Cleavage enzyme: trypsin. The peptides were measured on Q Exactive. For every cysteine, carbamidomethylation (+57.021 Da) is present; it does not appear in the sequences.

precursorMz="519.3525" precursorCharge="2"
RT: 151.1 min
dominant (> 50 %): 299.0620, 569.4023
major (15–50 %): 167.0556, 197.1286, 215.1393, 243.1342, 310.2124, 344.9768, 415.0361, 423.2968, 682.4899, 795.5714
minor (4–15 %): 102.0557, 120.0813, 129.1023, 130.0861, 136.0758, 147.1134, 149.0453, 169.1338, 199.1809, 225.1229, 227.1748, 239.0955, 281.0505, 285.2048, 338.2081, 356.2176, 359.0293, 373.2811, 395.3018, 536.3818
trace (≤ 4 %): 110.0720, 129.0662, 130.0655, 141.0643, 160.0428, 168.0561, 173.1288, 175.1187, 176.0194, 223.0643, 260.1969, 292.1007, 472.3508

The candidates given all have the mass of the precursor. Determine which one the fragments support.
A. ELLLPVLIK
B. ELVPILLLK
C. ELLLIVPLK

ELLLPVLIK, option A.

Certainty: 99%
Assigned peaks: 147.1134 y1 +K, 260.1969 y2 +I, 373.2811 y3 +L, 472.3508 y4 +V, 569.4023 y5 +P, 285.2048 y5++, 682.4899 y6 +L, 795.5714 y7 +L, 243.1342 b2 +EL, 356.2176 b3 +L, 129.1023 y1-H2O, 130.0861 y1-NH3, 225.1229 b2-H2O, 338.2081 b3-H2O, 102.0557 a1, 215.1393 a2, 310.2124 int. LPV, 423.2968 int. LLPV